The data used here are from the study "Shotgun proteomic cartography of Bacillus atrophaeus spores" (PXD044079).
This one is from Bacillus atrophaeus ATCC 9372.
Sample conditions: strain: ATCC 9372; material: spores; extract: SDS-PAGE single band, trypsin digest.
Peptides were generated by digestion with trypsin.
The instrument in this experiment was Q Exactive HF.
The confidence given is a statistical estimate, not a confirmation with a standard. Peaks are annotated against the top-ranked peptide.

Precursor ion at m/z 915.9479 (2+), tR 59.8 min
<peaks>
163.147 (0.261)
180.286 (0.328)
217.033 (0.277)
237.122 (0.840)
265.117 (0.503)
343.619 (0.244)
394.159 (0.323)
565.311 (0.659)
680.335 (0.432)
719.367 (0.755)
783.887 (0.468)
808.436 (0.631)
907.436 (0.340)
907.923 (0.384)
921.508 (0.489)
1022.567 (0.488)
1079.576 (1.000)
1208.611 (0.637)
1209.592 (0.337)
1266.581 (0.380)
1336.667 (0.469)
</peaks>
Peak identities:
* 237.122 = a2
* 265.117 = b2
* 394.159 = b3
* 565.311 = y5
* 680.335 = y6
* 719.367 = y13²⁺
* 783.887 = y14²⁺
* 808.436 = y7
* 907.436 = p-NH3²⁺
* 921.508 = y8
* 1022.567 = y9
* 1079.576 = y10
* 1208.611 = y11
* 1266.581 = b11
* 1336.667 = y12
Proposed peptides:
- TYETQEGTLKDVAYGR, 0.99
Mods: none
Elemental formula: C79H123N21O29
Precursor error: +0.9 ppm
Intensity explained: 82%
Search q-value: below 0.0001
Protein: ABC transporter (Binding lipoprotein) (BATR1942_20555, A0ABM5M4D4)
Organism: Bacillus atrophaeus